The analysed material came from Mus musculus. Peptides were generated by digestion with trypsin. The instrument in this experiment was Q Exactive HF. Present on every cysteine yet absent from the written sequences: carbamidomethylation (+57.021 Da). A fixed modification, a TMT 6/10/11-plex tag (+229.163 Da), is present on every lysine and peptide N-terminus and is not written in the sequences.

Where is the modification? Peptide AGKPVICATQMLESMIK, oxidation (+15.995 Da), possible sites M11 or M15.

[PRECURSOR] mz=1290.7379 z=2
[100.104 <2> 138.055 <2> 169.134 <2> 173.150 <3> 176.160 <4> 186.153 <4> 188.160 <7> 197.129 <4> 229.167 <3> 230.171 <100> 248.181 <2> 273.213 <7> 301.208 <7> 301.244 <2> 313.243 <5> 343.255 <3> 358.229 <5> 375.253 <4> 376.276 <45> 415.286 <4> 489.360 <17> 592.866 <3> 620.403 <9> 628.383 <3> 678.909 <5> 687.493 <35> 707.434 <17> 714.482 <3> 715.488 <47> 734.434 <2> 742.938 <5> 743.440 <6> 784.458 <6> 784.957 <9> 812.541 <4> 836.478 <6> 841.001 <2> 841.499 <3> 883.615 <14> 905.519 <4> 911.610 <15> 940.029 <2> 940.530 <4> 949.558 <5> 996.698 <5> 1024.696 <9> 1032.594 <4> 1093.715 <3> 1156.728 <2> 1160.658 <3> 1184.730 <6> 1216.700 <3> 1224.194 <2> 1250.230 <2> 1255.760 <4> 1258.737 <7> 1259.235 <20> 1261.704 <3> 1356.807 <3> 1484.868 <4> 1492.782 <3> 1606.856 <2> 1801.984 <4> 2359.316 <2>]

The evidence from y3 at 620.403, y4 at 707.434 and y5 at 836.478 fits M11 and not M15. Modified at M11: AGKPVICATQM(+15.99)LESMIK.

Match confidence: very strong, 99%
Explained peaks:
mz,ion
169.134,int. PV-CO
197.129,int. PV
230.171,tag ion
273.213,a1
301.208,b1
358.229,b2
376.276,y1
415.286,int. GK
489.360,y2
620.403,y3
628.383,b8++
678.909,b9++
687.493,a3
707.434,y4
715.488,b3
742.938,b10++
743.440,b10++ M+1
812.541,b4
836.478,y5
883.615,a5
911.610,b5
949.558,y6
996.698,a6
1024.696,b6
1032.594,y7-CH4SO
1156.728,a7
1160.658,y8-CH4SO
1184.730,b7
1255.760,b8
1258.737,precursor-CH4SO++
1259.235,precursor-CH4SO++ M+1
1261.704,y9-CH4SO
1356.807,b9
1484.868,b10
1492.782,y11-CH4SO
1801.984,y14-CH4SO